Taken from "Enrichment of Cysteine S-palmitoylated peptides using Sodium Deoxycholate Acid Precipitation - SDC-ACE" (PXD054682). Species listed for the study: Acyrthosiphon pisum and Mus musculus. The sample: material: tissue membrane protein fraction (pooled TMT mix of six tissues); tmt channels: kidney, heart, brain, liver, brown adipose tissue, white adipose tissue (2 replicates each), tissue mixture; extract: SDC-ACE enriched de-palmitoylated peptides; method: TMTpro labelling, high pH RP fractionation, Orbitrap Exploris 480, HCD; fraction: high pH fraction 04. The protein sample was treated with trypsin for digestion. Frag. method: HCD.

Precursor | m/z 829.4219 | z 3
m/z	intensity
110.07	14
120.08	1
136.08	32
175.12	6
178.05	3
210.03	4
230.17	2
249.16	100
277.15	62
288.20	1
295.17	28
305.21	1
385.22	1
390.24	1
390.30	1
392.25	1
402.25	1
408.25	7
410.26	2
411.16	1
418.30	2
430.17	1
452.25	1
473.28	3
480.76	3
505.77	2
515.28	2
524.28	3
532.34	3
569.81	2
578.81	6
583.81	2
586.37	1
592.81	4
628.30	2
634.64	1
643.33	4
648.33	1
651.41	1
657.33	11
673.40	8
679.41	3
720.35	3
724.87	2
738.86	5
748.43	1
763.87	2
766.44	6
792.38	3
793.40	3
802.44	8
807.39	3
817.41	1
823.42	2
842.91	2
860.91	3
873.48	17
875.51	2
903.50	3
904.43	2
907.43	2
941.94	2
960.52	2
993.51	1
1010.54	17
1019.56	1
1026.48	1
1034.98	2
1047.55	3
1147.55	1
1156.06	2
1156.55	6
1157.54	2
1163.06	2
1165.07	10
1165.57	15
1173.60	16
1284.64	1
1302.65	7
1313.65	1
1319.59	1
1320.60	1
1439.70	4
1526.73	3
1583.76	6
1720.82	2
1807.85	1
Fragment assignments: 175.12 y1 +R; 288.20 y2 +I; 402.25 y3 +N; 473.28 y4 +A; 586.37 y5 +I; 673.40 y6 +S; 802.44 y7 +E; 873.48 y8 +A; 1010.54 y9 +H; 505.77 y9^2; 1173.60 y10 +Y; 1302.65 y11 +E; 1439.70 y12 +H; 720.35 y12^2; 1526.73 y13 +S; 763.87 y13^2; 1583.76 y14 +G; 792.38 y14^2; 1720.82 y15 +H; 860.91 y15^2; 1807.85 y16 +S; 904.43 y16^2; 1034.98 y18^2 +NF; 418.30 b1 +[+304.2071]-L; 532.34 b2 +N; 679.41 b3 +F; 766.44 b4 +S; 903.50 b5 +H; 452.25 b5^2; 960.52 b6 +G; 480.76 b6^2; 1047.55 b7 +S; 524.28 b7^2; 592.81 b8^2 +H; 1313.65 b9 +E; 657.33 b9^2; 738.86 b10^2 +Y; 807.39 b11^2 +H; 842.91 b12^2 +A; 907.43 b13^2 +E; 385.22 y3-17; 993.51 y9-17; 1284.64 y11-18; 1026.48 y18-17^2; 748.43 b4-18; 515.28 b7-18^2; 583.81 b8-18^2; 648.33 b9-18^2; 941.94 b14-18^2; 390.30 a1; 651.41 a3; 875.51 a5; 1019.56 a7; 823.42 parent-18^3; 411.16 internal-GSHE; 430.17 internal-HEY; 110.07 Imm-H; 120.08 Imm-F; 136.08 Imm-Y; 305.21 cleaved tag
What it could be: {"[+304.2071]-LNFSHGSHEYHAESIANIR": 0.99}
Mods: a TMTpro tag on the N-terminus
Elemental formula: C103[13C]7H165N31[15N]2O33
Calculated mass: 2485.2423 Da
Explained intensity: 48%
Backbone bonds with an ion: 18 of 18
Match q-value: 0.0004
Protein: Pyruvate kinase PKLR (Pklr, P53657)
Measured neutral mass: 2485.244 Da